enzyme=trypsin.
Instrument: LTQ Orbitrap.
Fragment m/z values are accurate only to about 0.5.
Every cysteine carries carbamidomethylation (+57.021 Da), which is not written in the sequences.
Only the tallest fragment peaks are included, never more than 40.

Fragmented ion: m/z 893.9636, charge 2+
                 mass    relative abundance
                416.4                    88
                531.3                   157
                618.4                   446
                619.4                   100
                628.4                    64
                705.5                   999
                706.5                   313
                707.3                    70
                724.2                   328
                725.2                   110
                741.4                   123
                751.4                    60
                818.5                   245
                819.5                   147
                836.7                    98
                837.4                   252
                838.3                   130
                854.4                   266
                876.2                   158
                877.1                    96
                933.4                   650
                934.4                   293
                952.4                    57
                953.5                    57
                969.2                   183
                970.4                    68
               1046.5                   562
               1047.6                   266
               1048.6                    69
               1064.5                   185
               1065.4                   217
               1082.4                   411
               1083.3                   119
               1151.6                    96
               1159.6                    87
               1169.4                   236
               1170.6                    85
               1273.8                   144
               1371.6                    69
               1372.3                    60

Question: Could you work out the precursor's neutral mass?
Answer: 1785.913 Da [(m/z − 1.00728) × 2].

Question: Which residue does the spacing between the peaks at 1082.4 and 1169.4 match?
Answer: Taking the difference yields 87.0, in agreement with serine (S), residue mass 87.0.

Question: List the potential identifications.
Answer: GIDLDNLLDLSSDQLR (prob. 99%)

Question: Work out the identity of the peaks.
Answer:
- y3+, 416.4
- y4+, 531.3
- y5+, 618.4
- y5+ M+1, 619.4
- b6+, 628.4
- y6+, 705.5
- y6+ M+1, 706.5
- b7-NH3+, 724.2
- b7-NH3+ M+1, 725.2
- b7+, 741.4
- y13++, 751.4
- y7+, 818.5
- y7+ M+1, 819.5
- b8-NH3+, 837.4
- b8-NH3+ M+1, 838.3
- b8+, 854.4
- y8+, 933.4
- y8+ M+1, 934.4
- b9-NH3+, 952.4
- b9+, 969.2
- b9+ M+1, 970.4
- y9+, 1046.5
- y9+ M+1, 1047.6
- b10-H2O+, 1064.5
- b10-NH3+, 1065.4
- b10+, 1082.4
- b10+ M+1, 1083.3
- b11-H2O+, 1151.6
- y10+, 1159.6
- b11+, 1169.4
- b11+ M+1, 1170.6
- y11+, 1273.8

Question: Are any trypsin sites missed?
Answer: No.

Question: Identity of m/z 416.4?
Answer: m/z 416.4 is due to y3+, that is, the last 3 residues (QLR), charge 1+.

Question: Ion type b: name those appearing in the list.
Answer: b6, b7, b8, b9, b10 and b11.

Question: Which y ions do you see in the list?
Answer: y3, y4, y5, y6, y7, y8, y9, y10, y11 and y13.